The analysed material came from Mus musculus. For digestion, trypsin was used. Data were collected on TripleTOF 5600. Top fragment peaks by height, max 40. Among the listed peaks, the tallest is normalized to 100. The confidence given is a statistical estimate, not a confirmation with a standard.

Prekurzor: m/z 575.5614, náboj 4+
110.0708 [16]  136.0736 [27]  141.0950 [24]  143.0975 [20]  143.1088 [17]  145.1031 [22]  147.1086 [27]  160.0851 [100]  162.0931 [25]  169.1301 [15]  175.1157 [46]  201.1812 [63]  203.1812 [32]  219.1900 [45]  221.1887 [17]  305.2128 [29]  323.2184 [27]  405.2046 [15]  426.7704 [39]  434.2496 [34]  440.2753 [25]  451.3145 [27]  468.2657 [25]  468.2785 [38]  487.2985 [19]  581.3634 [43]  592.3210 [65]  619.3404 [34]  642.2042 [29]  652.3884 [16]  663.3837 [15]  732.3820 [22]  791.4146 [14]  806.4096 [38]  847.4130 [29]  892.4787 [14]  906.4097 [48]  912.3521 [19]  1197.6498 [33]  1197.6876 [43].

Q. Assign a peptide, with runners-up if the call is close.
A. [iTRAQ8plex]-ETGVDLTK[iTRAQ8plex]DNMALQR, 90%

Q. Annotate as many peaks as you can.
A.
- 175.1157: y1
- 487.2985: y4
- 732.3820: y6
- 847.4130: y7
- 434.2496: b1
- 592.3210: b3
- 806.4096: b5
- 305.2128: cleaved tag